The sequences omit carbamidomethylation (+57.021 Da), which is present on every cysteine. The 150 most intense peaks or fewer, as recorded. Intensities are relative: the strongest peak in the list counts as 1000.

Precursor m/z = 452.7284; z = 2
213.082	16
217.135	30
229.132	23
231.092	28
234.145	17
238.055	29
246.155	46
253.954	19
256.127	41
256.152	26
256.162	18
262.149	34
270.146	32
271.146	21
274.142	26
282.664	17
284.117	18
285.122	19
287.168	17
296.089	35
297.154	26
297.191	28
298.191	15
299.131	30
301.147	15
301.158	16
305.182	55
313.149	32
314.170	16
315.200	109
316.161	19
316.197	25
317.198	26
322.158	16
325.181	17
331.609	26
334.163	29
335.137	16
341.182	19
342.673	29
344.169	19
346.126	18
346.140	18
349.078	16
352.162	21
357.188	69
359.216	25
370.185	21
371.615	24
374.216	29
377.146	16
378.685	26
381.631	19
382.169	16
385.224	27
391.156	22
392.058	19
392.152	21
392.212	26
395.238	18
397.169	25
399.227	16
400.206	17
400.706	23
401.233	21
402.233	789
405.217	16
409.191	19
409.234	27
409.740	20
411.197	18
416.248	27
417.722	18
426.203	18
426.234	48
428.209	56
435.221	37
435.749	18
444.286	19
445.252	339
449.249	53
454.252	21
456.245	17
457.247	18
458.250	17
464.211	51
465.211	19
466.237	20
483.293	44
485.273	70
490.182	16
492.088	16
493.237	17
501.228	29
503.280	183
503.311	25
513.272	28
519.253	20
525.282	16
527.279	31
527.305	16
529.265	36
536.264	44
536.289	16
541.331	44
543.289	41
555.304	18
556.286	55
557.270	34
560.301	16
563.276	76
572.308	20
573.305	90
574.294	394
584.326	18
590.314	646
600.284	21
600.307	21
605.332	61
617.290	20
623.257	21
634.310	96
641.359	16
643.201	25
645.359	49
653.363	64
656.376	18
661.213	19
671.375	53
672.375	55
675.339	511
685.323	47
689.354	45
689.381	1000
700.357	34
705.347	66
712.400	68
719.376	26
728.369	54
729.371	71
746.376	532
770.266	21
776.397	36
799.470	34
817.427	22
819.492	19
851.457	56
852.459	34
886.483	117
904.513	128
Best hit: SAATEAQAR (prob. 0.99)
Theoretical neutral mass: 903.4410 Da
Intensity explained: 25%
Backbone bonds with an ion: 7 of 8
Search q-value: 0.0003
Protein match: Bcr/CflA family efflux transporter (CCNA_01288, A0A0H3C6Z2)
Species: Caulobacter vibrioides
Stretches of unproven order: A8-R9
Labelled peaks:
y7	746.376
y6	675.339
y5	574.294
y4	445.252
y3-NH3	357.188
y5-H2O	556.286
y7-H2O	728.369
y2	246.155
y5-NH3	557.270
b4-H2O	313.149
y3	374.216
y8-NH3 2+	400.706
y2-NH3	229.132
y8	817.427
y8-H2O 2+	400.206
Looks chimeric with: SKVSTPASK, charge 2, m/z 452.76; its peaks: y2 234.145, y3 305.182, b3 315.200, b4 402.233, b5 503.280, y6 590.314, b7 671.375, y7 689.381

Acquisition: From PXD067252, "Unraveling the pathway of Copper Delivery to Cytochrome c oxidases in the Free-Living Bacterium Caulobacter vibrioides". Sample origin: Caulobacter vibrioides NA1000. Experimental condition: strain: NA1000; material: whole cells. Proteins were cut into peptides with trypsin. Spectra were acquired on timsTOF Pro.